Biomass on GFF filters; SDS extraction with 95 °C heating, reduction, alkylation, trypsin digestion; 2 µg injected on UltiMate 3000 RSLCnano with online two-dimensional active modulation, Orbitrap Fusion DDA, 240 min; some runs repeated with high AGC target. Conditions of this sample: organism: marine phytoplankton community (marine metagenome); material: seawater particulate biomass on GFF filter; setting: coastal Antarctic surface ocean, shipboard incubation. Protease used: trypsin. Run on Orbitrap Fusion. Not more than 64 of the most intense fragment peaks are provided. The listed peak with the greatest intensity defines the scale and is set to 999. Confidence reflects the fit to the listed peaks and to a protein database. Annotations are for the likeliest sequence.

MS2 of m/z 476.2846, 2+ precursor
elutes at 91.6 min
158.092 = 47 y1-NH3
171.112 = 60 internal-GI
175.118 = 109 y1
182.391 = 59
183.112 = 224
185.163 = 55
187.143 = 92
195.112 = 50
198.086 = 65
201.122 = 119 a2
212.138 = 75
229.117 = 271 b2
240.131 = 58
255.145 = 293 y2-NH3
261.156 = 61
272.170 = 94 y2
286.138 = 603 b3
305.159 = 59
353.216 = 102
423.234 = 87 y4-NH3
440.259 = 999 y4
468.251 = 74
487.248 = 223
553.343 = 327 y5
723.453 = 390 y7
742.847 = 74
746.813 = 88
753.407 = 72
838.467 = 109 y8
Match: LDGILPAPR
Confidence in the match: 99%
Close rivals: none close
Precursor error: -0.3 ppm | Intensity explained: 71% | Backbone bonds with an ion: 7 of 8 | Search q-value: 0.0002 | Order taken from the database: P6-A7